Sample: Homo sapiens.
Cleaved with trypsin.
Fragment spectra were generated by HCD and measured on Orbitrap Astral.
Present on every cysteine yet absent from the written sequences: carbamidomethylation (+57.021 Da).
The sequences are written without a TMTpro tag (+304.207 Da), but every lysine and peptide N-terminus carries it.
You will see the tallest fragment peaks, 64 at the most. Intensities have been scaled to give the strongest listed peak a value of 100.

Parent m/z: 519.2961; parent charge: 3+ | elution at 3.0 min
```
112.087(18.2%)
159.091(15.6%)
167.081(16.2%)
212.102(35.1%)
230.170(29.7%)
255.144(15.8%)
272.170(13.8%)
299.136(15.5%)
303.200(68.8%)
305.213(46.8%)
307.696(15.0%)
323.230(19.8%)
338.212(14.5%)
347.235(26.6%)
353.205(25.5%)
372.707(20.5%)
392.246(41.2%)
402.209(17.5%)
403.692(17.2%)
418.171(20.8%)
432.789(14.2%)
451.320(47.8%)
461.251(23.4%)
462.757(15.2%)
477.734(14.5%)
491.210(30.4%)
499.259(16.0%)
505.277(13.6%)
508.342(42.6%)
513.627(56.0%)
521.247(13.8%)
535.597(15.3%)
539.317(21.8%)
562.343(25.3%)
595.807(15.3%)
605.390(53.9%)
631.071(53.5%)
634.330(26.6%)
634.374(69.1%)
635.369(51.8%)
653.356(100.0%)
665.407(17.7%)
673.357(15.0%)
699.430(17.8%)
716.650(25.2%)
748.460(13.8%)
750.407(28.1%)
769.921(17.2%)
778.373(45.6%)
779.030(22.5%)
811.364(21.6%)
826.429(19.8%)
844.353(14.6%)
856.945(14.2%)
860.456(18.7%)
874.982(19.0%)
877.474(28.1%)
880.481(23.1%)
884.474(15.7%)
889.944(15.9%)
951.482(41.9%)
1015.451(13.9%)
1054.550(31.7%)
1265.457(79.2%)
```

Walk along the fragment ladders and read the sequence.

The precursor's neutral mass is 1554.866 Da, given m/z 519.2961 and charge 3+.

Start at 19.018 (water plus a proton) and follow the y series from the C-terminus:
y1 451.320: +432.302 = K(+304.21)
y2 508.342: +57.022 = G
y3 605.390: +97.048 = P
The last y ion falls 950.48 short of MH+, which corresponds to a stretch of undetermined residues

b series (read from the N-terminus; start 1.007, a proton):
b1 392.246: +391.239 = S with the terminal +304.21
b2 539.317: +147.071 = F
b3 653.356: +114.039 = N
b4 750.407: +97.051 = P
b6 951.482: +201.075 = a gap, perhaps N + S
Interval from the last b ion to the full peptide (MH+ less H2O): 586.38 = a stretch of undetermined residues

These singly charged ions give only part of the sequence: SFNP[201.075]PGK.

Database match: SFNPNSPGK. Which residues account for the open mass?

NS weighs 201.075, for the gap of 201.075.
Peptide mass: 1554.865 Da (calculated).

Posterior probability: 0.99
What each peak is: y1 (451.320), y2 (508.342), y3 (605.390), y3^2 (303.200), b1 (392.246), b2 (539.317), b3 (653.356), b4 (750.407), b6 (951.482), int(PNS) (299.136), intact tag (305.213)